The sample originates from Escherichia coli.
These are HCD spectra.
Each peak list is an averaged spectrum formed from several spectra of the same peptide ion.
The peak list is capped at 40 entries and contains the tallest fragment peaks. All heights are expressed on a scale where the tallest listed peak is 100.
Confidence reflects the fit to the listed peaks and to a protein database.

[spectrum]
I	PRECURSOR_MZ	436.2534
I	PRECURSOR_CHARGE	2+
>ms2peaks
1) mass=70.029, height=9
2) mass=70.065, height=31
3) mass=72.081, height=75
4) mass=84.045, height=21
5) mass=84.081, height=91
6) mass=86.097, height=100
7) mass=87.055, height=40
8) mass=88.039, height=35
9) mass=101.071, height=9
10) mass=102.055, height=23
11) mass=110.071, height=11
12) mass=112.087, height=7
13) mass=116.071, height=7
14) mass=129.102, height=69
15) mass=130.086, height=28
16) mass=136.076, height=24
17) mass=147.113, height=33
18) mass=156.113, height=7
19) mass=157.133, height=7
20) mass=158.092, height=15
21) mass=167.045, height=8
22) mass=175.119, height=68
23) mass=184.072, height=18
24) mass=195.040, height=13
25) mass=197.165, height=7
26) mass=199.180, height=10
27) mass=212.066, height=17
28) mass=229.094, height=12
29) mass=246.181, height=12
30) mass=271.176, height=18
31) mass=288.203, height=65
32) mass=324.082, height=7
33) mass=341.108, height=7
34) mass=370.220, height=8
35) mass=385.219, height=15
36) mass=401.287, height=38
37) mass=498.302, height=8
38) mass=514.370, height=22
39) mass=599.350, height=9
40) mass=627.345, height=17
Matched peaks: 84.05 [imm. E-H2O] | 86.10 [imm. L/I] | 87.06 [a(1)] | 102.06 [imm. E] | 112.09 [imm. R-NH3] | 158.09 [y(1)-NH3] | 175.12 [y(1)] | 212.07 [b(2)-NH3] | 229.09 [b(2)] | 271.18 [y(2)-NH3] | 288.20 [y(2)] | 341.11 [b(3)-NH3] | 401.29 [y(3)] | 514.37 [y(4)]
Candidate: NNELILR (0.99)
Formula: C37H66N12O12
Theoretical neutral mass: 870.4923 Da
Matched intensity: 45%
Stretches of unproven order: none